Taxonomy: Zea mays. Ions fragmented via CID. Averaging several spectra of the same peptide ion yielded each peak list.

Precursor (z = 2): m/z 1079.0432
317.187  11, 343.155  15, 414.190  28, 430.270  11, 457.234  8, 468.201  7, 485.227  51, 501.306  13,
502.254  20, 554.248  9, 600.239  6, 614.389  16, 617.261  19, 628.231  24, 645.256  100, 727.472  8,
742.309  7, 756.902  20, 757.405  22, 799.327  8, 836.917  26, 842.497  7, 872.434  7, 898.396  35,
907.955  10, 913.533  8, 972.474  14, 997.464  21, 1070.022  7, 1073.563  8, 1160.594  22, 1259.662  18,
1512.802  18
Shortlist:
#1 NVEAAC(cam)PGVVSC(cam)ADILALAAR (0.99)
Modifications: carbamidomethylation on C6 and carbamidomethylation on C12 | Chemical formula: C90H153N27O30S2 | Calculated mass: 2156.0718 Da | Matched intensity: 94%
Peak labels:
* 317.19 = y3
* 343.16 = b3
* 414.19 = b4
* 430.27 = y4
* 457.23 = a5
* 468.20 = b5-NH3
* 485.23 = b5
* 501.31 = y5
* 614.39 = y6
* 617.26 = a6
* 628.23 = b6-NH3
* 645.26 = b6
* 727.47 = y7
* 742.31 = b7
* 756.90 = y15++
* 757.41 = y15++ isotope
* 799.33 = b8
* 836.92 = y16++
* 842.50 = y8
* 872.43 = y17++
* 898.40 = b9
* 907.96 = y18++
* 913.53 = y9
* 972.47 = y19++
* 997.46 = b10
* 1070.02 = parent-H2O++
* 1073.56 = y10
* 1160.59 = y11
* 1259.66 = y12
* 1512.80 = y15